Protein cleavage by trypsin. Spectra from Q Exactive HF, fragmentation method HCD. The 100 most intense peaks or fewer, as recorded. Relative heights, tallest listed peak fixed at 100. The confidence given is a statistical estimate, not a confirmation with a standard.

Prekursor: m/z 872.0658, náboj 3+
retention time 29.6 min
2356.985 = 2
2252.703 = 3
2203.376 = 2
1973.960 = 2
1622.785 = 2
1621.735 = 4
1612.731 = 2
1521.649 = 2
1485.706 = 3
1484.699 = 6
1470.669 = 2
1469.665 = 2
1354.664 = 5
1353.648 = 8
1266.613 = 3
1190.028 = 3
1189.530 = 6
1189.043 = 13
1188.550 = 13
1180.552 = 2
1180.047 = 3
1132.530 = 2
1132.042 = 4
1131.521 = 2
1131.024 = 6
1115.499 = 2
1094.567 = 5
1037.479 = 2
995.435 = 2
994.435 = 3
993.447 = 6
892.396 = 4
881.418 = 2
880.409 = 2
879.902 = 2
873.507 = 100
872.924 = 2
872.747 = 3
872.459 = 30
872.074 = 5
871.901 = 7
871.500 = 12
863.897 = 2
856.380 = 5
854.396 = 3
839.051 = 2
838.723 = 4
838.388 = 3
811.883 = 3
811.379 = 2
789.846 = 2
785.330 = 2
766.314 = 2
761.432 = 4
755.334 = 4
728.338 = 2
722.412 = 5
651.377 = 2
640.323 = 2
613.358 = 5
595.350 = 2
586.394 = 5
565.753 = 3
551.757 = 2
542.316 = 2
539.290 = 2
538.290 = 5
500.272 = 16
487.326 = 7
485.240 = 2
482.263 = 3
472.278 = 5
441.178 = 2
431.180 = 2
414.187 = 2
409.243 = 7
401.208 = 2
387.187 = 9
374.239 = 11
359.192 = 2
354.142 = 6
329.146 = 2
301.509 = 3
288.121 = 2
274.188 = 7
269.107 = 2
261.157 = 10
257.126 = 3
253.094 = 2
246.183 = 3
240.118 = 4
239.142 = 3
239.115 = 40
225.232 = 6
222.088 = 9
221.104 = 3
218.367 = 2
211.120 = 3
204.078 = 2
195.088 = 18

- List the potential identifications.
  THN[+0.9840]STSGVAHHMSGDEKDAIEYVK (very strong)

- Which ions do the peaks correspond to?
  246.183 = y2 | 409.243 = y3 | 538.290 = y4 | 651.377 = y5 | 722.412 = y6 | 1094.567 = y9 | 1266.613 = y11 | 1353.648 = y12 | 1484.699 = y13 | 1621.735 = y14 | 811.379 = y14++ | 879.902 = y15++ | 1131.024 = y21++ | 1188.550 = y22++ | 838.388 = y23+++ | 239.115 = b2 | 354.142 = b3 | 441.178 = b4 | 785.330 = b8 | 856.380 = b9 | 993.447 = b10 | 565.753 = b11++ | 1180.047 = y22-NH3++ | 221.104 = b2-H2O | 211.120 = a2 | 240.118 = b2 13C | 539.290 = y4 13C | 811.883 = y14++ 13C | 838.723 = y23+++ 13C | 839.051 = y23+++ 13C2 | 880.409 = y15++ 13C | 1131.521 = y21++ 13C | 1180.552 = y22-NH3++ 13C | 1189.043 = y22++ 13C | 1485.706 = y13 13C